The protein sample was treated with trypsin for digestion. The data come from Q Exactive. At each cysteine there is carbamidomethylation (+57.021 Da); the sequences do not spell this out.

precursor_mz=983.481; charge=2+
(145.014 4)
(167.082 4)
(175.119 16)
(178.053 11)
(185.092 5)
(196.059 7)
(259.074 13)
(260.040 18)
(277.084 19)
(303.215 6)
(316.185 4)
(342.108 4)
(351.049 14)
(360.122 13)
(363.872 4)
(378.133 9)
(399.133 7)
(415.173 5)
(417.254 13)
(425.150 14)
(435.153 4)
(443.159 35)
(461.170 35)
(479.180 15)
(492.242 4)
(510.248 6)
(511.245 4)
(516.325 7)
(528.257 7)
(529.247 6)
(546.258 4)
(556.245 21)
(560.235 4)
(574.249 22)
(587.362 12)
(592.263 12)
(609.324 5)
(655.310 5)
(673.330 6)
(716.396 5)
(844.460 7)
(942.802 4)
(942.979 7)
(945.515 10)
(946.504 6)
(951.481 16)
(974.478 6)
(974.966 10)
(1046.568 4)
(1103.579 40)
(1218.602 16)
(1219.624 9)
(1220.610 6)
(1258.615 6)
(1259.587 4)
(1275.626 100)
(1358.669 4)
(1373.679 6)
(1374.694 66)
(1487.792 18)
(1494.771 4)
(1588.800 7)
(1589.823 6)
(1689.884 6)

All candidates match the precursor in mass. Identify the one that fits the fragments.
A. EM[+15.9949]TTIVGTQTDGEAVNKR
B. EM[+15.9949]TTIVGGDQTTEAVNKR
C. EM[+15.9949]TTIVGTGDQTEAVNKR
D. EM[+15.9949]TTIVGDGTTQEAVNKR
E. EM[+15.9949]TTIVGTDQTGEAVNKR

EM[+15.9949]TTIVGDGTTQEAVNKR, option D.

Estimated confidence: firm
Matched peaks:
175.119,y1
303.215,y2
417.254,y3
516.325,y4
587.362,y5
716.396,y6
844.460,y7
945.515,y8
1046.568,y9
1103.579,y10
1218.602,y11
1275.626,y12
1374.694,y13
1487.792,y14
1588.800,y15
1689.884,y16
277.084,b2
378.133,b3
479.180,b4
592.263,b5
1258.615,y12-NH3
259.074,b2-H2O
360.122,b3-H2O
461.170,b4-H2O
574.249,b5-H2O
673.330,b6-H2O
951.481,precursor-CH4SO^2
974.478,precursor-H2O^2
974.966,precursor-NH3^2
316.185,internal TTI